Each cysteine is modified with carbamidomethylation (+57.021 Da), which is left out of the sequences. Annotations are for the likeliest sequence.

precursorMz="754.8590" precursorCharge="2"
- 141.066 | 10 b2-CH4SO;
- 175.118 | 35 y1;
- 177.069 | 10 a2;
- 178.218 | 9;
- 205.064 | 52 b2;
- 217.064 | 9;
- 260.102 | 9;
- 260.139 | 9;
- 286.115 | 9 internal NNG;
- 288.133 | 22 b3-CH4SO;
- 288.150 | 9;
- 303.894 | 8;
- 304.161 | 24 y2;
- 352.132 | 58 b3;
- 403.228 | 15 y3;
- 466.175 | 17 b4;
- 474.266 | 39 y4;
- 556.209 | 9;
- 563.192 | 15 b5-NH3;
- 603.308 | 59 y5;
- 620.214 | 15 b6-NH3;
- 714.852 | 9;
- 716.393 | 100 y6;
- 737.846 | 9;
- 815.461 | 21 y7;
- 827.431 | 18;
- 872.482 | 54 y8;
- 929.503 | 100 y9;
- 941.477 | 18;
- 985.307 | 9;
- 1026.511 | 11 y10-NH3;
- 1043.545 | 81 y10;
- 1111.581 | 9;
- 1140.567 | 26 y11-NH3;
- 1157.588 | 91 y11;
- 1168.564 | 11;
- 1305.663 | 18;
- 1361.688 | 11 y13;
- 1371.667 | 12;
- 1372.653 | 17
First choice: M(ox)GFNNGGVLEAVER - confident
Mods: oxidation on M1; Elemental formula: C63H101N19O22S; Calculated mass: 1507.7089 Da; Error: -3.6 ppm; Source protein: Dihydroorotate dehydrogenase (quinone) (pyrD, A5FHT2); Species: Flavobacterium johnsoniae; Order not shown by the fragments: none

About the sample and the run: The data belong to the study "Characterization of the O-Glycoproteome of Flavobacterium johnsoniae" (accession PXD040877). Material from Flavobacterium johnsoniae UW101 was analysed. The sample: strain: UW101; extract: SDS-PAGE gel bands, trypsin digest. Protease used: trypsin. Data acquired on Orbitrap Fusion Lumos.